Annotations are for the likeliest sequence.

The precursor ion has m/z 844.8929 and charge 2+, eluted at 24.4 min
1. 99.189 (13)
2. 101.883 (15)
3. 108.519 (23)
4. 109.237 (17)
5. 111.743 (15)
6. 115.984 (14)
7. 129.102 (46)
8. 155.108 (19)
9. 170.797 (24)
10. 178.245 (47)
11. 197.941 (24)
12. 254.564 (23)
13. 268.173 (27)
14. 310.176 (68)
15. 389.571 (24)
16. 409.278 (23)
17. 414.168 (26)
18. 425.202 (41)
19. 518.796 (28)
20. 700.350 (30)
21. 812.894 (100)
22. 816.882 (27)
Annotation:
- 812.894: precursor-CH4SO++
- 310.176: y2
- 129.102: y1-H2O
- 425.202: y3
Top candidate: KAAQM[Oxidation]AM[Oxidation]IQMQDYK (confidence 0.35) or KAAQMAM[Oxidation]IQM[Oxidation]QDYK (confidence 0.15) or KAAQM[Oxidation]AMIQM[Oxidation]QDYK (confidence 0.15)
The peaks do not settle the modification site.

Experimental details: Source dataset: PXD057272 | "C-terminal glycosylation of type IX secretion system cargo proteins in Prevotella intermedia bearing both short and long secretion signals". The sample was sourced from Prevotella intermedia ATCC 25611 = DSM 20706. Conditions of this sample: strain: ATCC 25611; medium: brain-heart infusion and tryptic soy broth with hemin, vitamin K and cysteine; time: 24 h growth. Proteins were cut into peptides with trypsin. Run on Orbitrap Fusion Lumos.